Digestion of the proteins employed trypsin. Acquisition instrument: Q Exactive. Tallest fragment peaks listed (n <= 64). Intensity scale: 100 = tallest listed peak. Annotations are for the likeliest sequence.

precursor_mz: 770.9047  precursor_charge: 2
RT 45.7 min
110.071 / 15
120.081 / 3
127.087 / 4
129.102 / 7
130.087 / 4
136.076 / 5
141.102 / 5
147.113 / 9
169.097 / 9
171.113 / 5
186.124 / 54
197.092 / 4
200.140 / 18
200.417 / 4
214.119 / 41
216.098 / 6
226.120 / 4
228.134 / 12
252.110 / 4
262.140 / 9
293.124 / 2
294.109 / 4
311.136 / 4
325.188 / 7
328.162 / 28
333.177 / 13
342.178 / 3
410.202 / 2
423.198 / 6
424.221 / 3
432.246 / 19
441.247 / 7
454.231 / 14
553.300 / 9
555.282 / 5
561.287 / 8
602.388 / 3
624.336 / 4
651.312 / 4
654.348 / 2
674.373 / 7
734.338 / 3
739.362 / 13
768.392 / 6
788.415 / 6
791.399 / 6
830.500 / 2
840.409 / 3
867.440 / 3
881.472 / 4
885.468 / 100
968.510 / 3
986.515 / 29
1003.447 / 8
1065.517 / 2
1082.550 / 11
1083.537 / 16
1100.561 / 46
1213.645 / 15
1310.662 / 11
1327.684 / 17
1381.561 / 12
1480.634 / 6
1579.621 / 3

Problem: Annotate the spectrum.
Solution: 147.113 -> y1; 262.140 -> y2; 333.177 -> y3; 432.246 -> y4; 561.287 -> y5; 674.373 -> y6; 788.415 -> y7; 885.468 -> y8; 986.515 -> y9; 1100.561 -> y10; 1213.645 -> y11; 1327.684 -> y12; 214.119 -> b2; 328.162 -> b3; 441.247 -> b4; 867.440 -> b8; 129.102 -> y1-H2O; 130.087 -> y1-NH3; 968.510 -> y9-H2O; 1082.550 -> y10-H2O; 1083.537 -> y10-NH3; 1310.662 -> y12-NH3; 197.092 -> b2-NH3; 311.136 -> b3-NH3; 424.221 -> b4-NH3; 186.124 -> a2; 171.113 -> internal VA; 200.140 -> internal NL-CO; 216.098 -> internal NT; 228.134 -> internal NL; 325.188 -> internal PNL; 342.178 -> internal NLN; 454.231 -> internal PNLE; 553.300 -> internal PNLEV; 624.336 -> internal PNLEVA

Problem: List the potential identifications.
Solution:
  NVNLNTPNLEVADK (prob. 0.99)

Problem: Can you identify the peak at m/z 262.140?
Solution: What appears at m/z 262.140 is y2, namely the last 2 residues (DK), charge 1+.